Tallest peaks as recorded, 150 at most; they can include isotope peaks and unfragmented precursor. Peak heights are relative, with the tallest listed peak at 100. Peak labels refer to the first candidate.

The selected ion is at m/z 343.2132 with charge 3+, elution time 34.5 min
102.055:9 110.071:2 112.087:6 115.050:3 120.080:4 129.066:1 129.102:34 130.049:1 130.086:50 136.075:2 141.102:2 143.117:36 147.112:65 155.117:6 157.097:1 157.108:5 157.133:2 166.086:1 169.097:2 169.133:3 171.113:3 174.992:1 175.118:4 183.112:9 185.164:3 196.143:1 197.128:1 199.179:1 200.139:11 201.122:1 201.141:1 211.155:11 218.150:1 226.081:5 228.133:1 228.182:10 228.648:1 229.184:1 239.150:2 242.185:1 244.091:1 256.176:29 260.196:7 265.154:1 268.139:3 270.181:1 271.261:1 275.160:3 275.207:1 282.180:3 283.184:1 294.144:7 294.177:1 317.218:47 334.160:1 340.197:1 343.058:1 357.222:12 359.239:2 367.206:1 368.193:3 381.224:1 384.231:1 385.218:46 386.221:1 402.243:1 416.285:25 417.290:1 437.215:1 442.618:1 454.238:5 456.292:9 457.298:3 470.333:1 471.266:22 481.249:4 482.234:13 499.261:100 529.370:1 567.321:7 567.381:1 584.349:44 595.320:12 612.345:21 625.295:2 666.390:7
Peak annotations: 102.06 -> E immonium, 112.09 -> R-NH3 immonium, 120.08 -> b2-NH3(2+), 129.10 -> y1-H2O, 130.09 -> y1-NH3, 143.12 -> internal GI-CO, 147.11 -> y1, 157.10 -> internal VG, 171.11 -> internal GI, 200.14 -> internal NL-CO, 201.14 -> internal NL-CO 13C, 226.08 -> internal EN-H2O, 228.13 -> internal NL, 228.18 -> a2, 229.18 -> a2 13C, 239.15 -> b2-NH3, 242.19 -> y2-H2O, 244.09 -> internal EN, 256.18 -> b2, 260.20 -> y2, 270.18 -> internal LVG, 317.22 -> y3, 357.22 -> a3, 367.21 -> b3-H2O, 368.19 -> b3-NH3, 385.22 -> b3, 386.22 -> b3 13C, 416.29 -> y4, 417.29 -> y4 13C, 471.27 -> a4, 481.25 -> b4-H2O, 482.23 -> b4-NH3, 499.26 -> b4, 529.37 -> y5, 584.35 -> a5, 595.32 -> b5-NH3, 612.35 -> b5
Best hit: RVENLVGIK [99%]
Chemical formula: C45H82N14O13
Theoretical neutral mass: 1026.6186 Da
Share of listed intensity explained: 83%
Backbone bonds with an ion: 7 of 8
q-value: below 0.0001
Protein match: Pyruvate, phosphate dikinase (HMPREF9195_01459, A0AA87NQM2)
Residues: 240-248
Measured neutral mass: 1026.618 Da
Order not shown by the fragments: R1-V2

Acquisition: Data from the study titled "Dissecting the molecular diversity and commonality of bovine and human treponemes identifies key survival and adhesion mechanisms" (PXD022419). Sample details: material: cell pellet. Protein digestion was performed with trypsin. Instrument = Q Exactive.